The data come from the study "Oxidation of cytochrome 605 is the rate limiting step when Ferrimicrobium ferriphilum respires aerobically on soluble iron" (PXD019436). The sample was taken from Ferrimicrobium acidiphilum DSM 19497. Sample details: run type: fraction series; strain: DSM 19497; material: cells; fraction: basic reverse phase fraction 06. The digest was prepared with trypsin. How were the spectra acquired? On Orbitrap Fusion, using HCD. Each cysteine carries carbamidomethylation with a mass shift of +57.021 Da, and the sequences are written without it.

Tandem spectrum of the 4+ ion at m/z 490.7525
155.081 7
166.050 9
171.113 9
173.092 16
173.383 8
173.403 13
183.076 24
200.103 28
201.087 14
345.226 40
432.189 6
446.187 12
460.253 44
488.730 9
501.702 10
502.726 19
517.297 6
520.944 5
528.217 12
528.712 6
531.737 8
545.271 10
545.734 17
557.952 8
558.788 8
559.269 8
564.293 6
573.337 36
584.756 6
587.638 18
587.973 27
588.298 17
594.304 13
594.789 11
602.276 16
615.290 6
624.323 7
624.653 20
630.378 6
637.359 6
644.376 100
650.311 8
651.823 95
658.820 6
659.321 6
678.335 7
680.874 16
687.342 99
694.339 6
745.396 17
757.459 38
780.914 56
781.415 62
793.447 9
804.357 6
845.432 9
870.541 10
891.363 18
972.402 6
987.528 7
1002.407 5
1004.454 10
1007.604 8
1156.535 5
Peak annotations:
- internal-GI, 171.113
- internal-AE-CO, 173.092
- b2-NH3+, 183.076
- b2+, 200.103
- internal-AE, 201.087
- y3+, 345.226
- y4+, 460.253
- y14+++, 520.944
- b10++, 545.734
- y5+, 573.337
- y16+++, 587.638
- y16+++ iso1, 587.973
- b11++, 602.276
- y11++, 637.359
- y6+, 644.376
- b12-NH3++, 650.311
- b12++, 658.820
- b12++ iso1, 659.321
- y12++, 680.874
- b13++, 694.339
- y13++, 745.396
- y7+, 757.459
- y14++, 780.914
- y14++ iso1, 781.415
- y15++, 845.432
- y8+, 870.541
- y9+, 1007.604
Proposed sequence: AQAEAESHEHLIAIDGIR
Confidence in the match: 99%
Elemental formula: C83H134N26O29
Precursor error: -0.1 ppm
Cleavages seen: 13 of 17
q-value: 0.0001
Protein match: D-glycero-alpha-D-manno-heptose 1-phosphate guanylyltransferase (hddC2, A0A0D8FXH3)
Protein's organism: Ferrimicrobium acidiphilum
Precursor neutral mass: 1958.981 Da